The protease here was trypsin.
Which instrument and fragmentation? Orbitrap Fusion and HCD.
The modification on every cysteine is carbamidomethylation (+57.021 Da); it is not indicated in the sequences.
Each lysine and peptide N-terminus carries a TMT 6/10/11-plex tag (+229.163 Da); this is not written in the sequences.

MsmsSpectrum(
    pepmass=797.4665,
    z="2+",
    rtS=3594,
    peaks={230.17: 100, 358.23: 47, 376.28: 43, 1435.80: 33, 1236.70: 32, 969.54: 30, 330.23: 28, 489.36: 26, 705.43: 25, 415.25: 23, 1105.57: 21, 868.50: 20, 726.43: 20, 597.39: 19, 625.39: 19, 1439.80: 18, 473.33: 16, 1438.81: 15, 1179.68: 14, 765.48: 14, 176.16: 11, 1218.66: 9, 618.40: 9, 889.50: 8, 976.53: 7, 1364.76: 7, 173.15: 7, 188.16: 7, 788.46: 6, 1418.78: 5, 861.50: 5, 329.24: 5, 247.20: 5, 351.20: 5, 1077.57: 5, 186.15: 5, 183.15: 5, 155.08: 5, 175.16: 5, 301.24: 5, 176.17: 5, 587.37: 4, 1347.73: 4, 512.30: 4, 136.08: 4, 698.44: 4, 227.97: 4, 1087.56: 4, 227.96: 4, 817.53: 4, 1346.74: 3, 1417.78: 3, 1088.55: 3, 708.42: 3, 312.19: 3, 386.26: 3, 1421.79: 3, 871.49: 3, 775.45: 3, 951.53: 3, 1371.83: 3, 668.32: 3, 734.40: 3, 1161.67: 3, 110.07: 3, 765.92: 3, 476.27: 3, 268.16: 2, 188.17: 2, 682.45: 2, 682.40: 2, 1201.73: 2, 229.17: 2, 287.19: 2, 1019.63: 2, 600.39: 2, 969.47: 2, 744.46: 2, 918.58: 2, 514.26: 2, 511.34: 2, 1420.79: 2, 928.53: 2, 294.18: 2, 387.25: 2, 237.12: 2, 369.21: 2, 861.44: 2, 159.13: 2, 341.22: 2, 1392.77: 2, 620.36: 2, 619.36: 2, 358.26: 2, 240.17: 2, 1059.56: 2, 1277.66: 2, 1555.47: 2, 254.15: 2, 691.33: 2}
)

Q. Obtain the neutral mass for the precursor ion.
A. 1592.918 Da. Working: subtract the proton mass 1.00728 from the m/z, then multiply by 2.

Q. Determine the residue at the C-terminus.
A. That is lysine (K).

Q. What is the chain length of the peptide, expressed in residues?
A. A total of 10 residues.

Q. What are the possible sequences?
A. QGPITYSELK
Assignment confidence: 99%

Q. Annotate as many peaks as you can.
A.
136.08  imm Y
155.08  GP internal
230.17  whole tag
268.16  GPI internal
294.18  PIT-H2O internal
312.19  PIT internal
330.23  a1
358.23  b1
358.26  y1-H2O
369.21  GPIT internal
376.28  y1
387.25  a2
415.25  b2
476.27  y6-H2O++
489.36  y2
512.30  b3
597.39  a4
600.39  y3-H2O
618.40  y3
625.39  b4
691.33  PITYSE internal
698.44  a5
705.43  y4
708.42  b5-H2O
726.43  b5
788.46  prec-H2O++
861.50  a6
868.50  y5
871.49  b6-H2O
889.50  b6
951.53  y6-H2O
969.54  y6
976.53  b7
1077.57  a8
1087.56  b8-H2O
1088.55  b8-NH3
1105.57  b8
1161.67  y8-H2O
1179.68  y8
1218.66  b9
1236.70  y9